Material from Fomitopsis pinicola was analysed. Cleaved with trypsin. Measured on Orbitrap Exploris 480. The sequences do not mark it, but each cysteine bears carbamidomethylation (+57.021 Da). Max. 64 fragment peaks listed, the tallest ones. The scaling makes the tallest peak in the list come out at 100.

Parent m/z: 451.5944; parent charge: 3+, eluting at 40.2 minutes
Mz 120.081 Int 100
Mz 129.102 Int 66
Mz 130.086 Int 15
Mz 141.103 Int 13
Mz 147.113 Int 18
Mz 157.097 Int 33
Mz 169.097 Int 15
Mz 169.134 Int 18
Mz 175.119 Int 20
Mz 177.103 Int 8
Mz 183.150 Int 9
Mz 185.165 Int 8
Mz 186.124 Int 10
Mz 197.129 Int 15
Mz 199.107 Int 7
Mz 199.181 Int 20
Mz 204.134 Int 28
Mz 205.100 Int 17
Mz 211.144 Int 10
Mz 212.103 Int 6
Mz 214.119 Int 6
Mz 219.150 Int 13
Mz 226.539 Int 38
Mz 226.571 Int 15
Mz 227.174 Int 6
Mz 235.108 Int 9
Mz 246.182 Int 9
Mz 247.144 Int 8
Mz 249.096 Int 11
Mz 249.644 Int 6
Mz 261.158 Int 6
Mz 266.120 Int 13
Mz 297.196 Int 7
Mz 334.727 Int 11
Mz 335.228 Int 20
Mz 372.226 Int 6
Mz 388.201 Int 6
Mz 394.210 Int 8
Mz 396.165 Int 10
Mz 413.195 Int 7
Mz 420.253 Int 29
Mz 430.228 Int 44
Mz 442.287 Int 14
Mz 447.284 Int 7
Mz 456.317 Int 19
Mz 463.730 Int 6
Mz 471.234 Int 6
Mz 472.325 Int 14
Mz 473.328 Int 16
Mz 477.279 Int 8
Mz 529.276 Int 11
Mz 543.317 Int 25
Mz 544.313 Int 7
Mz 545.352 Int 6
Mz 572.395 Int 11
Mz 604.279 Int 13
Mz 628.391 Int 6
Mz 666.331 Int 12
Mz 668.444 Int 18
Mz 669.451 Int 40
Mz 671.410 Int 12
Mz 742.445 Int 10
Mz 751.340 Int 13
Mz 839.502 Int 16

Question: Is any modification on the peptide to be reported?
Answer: No, none to report.

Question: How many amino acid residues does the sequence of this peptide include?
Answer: 12 residues long.

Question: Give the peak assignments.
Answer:
147.113 y1 +K
246.182 y2 +V
456.317 y4 +PL
628.391 y6 +TA
266.120 b2 +QH
413.195 b3 +F
129.102 y1-18
130.086 y1-17
249.096 b2-17
396.165 b3-17
120.081 imm. F

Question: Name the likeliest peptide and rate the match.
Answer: QHFLQATAPLVK (confidence 99%)

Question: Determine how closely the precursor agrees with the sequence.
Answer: Computed m/z 451.5943, giving +0.1 ppm error.